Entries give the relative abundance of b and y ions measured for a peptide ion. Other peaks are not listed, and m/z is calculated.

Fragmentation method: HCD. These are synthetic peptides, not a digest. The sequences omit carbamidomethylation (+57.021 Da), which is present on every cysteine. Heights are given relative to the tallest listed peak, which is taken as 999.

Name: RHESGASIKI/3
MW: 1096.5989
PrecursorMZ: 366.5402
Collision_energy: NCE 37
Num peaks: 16
132.1019 350 y1
147.5873 380 b2^2+
212.1086 250 b3^2+
255.6246 250 b4^2+
260.1969 519 y2
284.1353 400 b5^2+
294.1673 999 b2
319.6539 180 b6^2+
363.1699 60 b7^2+
373.2809 40 y3
423.2099 220 b3
460.3130 70 y4
510.2419 90 b4
567.2634 589 b5
638.3005 460 b6
725.3325 410 b7

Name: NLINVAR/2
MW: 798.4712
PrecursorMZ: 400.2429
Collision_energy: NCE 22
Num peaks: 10
175.1190 30 y1
228.1343 310 b2
246.1561 40 y2
286.6794 30 y5^2+
341.2183 120 b3
343.2214 30 y6^2+
345.2245 40 y3
459.2674 509 y4
572.3515 999 y5
685.4355 30 y6

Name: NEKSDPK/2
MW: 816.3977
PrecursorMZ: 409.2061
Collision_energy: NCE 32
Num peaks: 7
147.1128 250 y1
244.0928 80 b2
244.1656 999 y2
372.1878 20 b3
446.2245 10 y4
459.2198 40 b4
574.2467 380 b5

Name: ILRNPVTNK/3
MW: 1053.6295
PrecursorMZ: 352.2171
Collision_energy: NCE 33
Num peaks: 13
147.1128 519 y1
227.1754 40 b2
261.1557 270 y2
279.6659 70 y5^2+
297.6897 40 b5^2+
362.2034 529 y3
383.2765 200 b3
414.7379 60 y7^2+
461.2718 110 y4
471.2800 180 y8^2+
497.3195 999 b4
558.3246 60 y5
672.3675 30 y6

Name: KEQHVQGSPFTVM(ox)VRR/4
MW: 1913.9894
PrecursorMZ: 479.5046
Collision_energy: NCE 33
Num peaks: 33
175.1190 666 y1
215.6479 30 y3^2+
258.1448 45 b2
262.1348 272 b4^2+
289.1656 136 y4^2+
311.6690 212 b5^2+
331.2201 15 y2
338.6998 30 y5^2+
341.1919 363 y8^3+
375.6983 166 b6^2+
386.2034 76 b3
389.2236 182 y6^2+
404.2090 91 b7^2+
430.2885 30 y3
431.8959 30 y11^3+
447.7250 182 b8^2+
462.7578 288 y7^2+
464.9187 30 y12^3+
510.6050 303 y13^3+
511.2842 969 y8^2+
523.2623 999 b4
553.2912 45 y14^3+
554.8002 182 y9^2+
569.7856 61 b10^2+
577.3239 76 y4
583.3110 969 y10^2+
596.3054 212 y15^3+
622.3307 348 b5
647.3403 772 y11^2+
696.8745 227 y12^2+
750.3893 30 b6
765.4039 76 y13^2+
894.4428 30 b8

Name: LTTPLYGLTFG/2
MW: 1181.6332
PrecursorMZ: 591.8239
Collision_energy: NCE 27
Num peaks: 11
215.1390 130 b2
223.1077 999 y2
324.1554 310 y3
413.2395 50 b4
494.2609 120 y5
526.3235 90 b5
689.3868 120 b6
746.4083 120 b7
859.4924 120 b8
867.4611 180 y8
960.5400 170 b9

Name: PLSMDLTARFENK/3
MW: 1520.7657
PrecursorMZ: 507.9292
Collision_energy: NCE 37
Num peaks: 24
147.1128 380 y1
211.1441 559 b2
261.1557 539 y2
298.1761 260 b3
390.1983 50 y3
433.2299 90 y7^2+
489.7720 240 y8^2+
493.2604 20 b9^2+
537.2667 90 y4
544.2435 210 b5
547.2855 220 y9^2+
566.7946 10 b10^2+
612.8057 210 y10^2+
656.3217 390 y11^2+
657.3276 100 b6
688.3373 30 b12^2+
693.3679 140 y5
712.8638 100 y12^2+
764.4050 440 y6
865.4526 999 y7
978.5367 470 y8
1093.5636 769 y9
1224.6041 140 y10
1311.6361 100 y11

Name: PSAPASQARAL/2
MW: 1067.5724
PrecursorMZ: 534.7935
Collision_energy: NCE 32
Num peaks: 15
185.0921 160 b2
256.1292 150 b3
353.1819 20 b4
359.2401 10 y3
407.2325 260 y8^2+
424.2191 20 b5
430.2773 20 y4
433.7276 10 b9^2+
442.7511 80 y9^2+
558.3358 30 y5
645.3679 160 y6
716.4050 160 y7
813.4577 999 y8
884.4948 250 y9
971.5269 310 y10

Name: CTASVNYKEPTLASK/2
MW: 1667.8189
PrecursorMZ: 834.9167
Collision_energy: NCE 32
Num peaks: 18
147.1128 500 y1
234.1448 889 y2
262.0856 519 b2
305.1819 490 y3
333.1227 709 b3
418.2660 270 y4
420.1548 340 b4
616.3665 959 y6
668.8590 430 y12^2+
704.3776 629 y13^2+
754.9014 390 y14^2+
873.5040 569 y8
1036.5674 260 y9
1053.4669 340 b9
1150.6102 999 y10
1249.6787 529 y11
1336.7107 260 y12
1407.7478 290 y13

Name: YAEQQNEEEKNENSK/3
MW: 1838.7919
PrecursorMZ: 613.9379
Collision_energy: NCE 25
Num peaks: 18
234.1448 20 y2
235.1077 280 b2
348.1878 20 y3
364.1503 80 b3
424.7090 20 y7^2+
489.2303 20 y8^2+
492.2089 20 b4
553.7516 20 y9^2+
591.2733 30 y5
610.7731 120 y10^2+
620.2675 10 b5
674.8024 180 y11^2+
719.3682 10 y6
738.8317 270 y12^2+
803.3530 999 y13^2+
838.8715 480 y14^2+
848.4108 20 y7
977.4534 10 y8

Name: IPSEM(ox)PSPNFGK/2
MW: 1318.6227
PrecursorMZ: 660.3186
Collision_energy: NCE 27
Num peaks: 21
147.1128 30 y1
204.1343 80 y2
211.1441 60 b2
298.1761 20 b3
351.2027 40 y3
427.2187 40 b4
447.2129 20 y8^2+
555.2502 20 y10^2+
562.2984 70 y5
574.2542 90 b5
603.7766 999 y11^2+
649.3304 20 y6
746.3832 270 y7
758.3389 30 b7
893.4186 60 y8
969.4346 30 b9
1022.4612 30 y9
1109.4932 110 y10
1116.5031 20 b10
1173.5245 10 b11
1206.5459 30 y11

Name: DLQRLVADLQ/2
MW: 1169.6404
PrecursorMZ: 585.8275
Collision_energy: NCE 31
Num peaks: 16
147.0764 699 y1
229.1183 40 b2
260.1605 210 y2
357.1768 10 b3
363.2189 20 b6^2+
375.1874 20 y3
398.7374 20 b7^2+
446.2245 30 y4
456.2509 30 b8^2+
513.2780 70 b4
626.3621 70 b5
725.4304 220 b6
796.4676 200 b7
911.4945 999 b8
942.5367 30 y8
1024.5786 330 b9

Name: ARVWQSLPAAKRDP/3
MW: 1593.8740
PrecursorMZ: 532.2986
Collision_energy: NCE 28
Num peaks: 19
228.1455 20 b2
257.1502 10 b4^2+
321.1795 140 b5^2+
327.2139 10 b3
329.1876 10 y6^2+
364.6956 260 b6^2+
377.7140 999 y7^2+
421.2376 30 b7^2+
434.2560 40 y8^2+
477.7720 10 y9^2+
513.2932 40 b4
586.3307 50 y5
641.3518 60 b5
657.3679 60 y6
684.3751 10 y12^2+
728.3839 250 b6
754.4206 589 y7
841.4679 130 b7
954.5367 10 y9